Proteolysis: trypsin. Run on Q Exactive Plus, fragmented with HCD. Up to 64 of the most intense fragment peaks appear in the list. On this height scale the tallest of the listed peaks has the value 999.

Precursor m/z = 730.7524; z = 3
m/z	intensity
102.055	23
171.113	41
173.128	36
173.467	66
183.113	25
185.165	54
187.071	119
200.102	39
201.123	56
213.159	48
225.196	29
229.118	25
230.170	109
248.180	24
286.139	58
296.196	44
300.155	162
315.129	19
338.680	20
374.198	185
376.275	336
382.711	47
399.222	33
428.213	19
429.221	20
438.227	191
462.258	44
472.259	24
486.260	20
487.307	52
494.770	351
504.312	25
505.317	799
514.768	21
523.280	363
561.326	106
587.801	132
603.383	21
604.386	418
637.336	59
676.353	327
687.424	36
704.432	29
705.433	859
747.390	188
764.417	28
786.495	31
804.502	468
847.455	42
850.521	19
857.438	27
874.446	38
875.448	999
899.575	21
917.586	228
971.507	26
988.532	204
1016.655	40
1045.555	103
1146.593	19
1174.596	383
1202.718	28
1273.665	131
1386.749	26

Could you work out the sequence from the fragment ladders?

Precursor m/z = 730.7524, charge = 3+, neutral mass = 2189.235 Da.

The y series goes from the C-terminus, and its starting value is water plus a proton (19.018):
y1 376.275: +357.257 = K(+229.16)
y2 505.317: +129.042 = E
y3 604.386: +99.069 = V
y4 705.433: +101.047 = T
y5 804.502: +99.069 = V
y6 917.586: +113.084 = L/I
y7 1016.655: +99.069 = V
y(n) 1202.718: +186.063 = maybe W, or A + D, or E + G; order not shown
How far from the last y ion to MH+? 987.52 = a gap, left open

From a start of one proton (1.007), the b ions read from the N-terminal end:
b2 462.258: +461.251 = maybe M + T, after taking off the terminal +229.16; order not shown
b3 561.326: +99.068 = V
b4 676.353: +115.027 = D
b5 747.390: +71.037 = A
b6 875.448: +128.058 = Q
b7 988.532: +113.084 = L/I
b8 1045.555: +57.023 = G
b9 1174.596: +129.041 = E
b10 1273.665: +99.069 = V
b11 1386.749: +113.084 = L/I

Reading, N- to C-terminus: <gap 461.251>VDAQLGEVLVTVEK[TMT6plex] (unresolved stretches are given as masses). Read L as L or I.

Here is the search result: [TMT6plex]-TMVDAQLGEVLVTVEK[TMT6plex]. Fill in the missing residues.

Gap 461.251 -> [TMT6plex]-TM (461.251)
The whole peptide comes to 2189.238 Da, against 2189.235 measured.

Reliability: very strong, 99%
Fragment matches: [(376.275, "y1"), (505.317, "y2"), (604.386, "y3"), (705.433, "y4"), (804.502, "y5"), (917.586, "y6"), (1016.655, "y7"), (1202.718, "y9"), (462.258, "b2"), (561.326, "b3"), (676.353, "b4"), (747.390, "b5"), (875.448, "b6"), (988.532, "b7"), (1045.555, "b8"), (1174.596, "b9"), (1273.665, "b10"), (1386.749, "b11"), (487.307, "y2-18"), (687.424, "y4-18"), (786.495, "y5-18"), (899.575, "y6-18"), (857.438, "b6-18"), (971.507, "b7-17"), (847.455, "a6"), (171.113, "int LG"), (173.128, "int VT-28"), (183.113, "int VT-18"), (185.165, "int VL-28"), (187.071, "int DA"), (200.102, "int AQ"), (201.123, "int VT"), (213.159, "int VL"), (229.118, "int EV"), (286.139, "int VDA"), (300.155, "int LGE"), (315.129, "int DAQ"), (399.222, "int LGEV"), (428.213, "int DAQL"), (102.055, "immonium E"), (230.170, "cleaved tag")]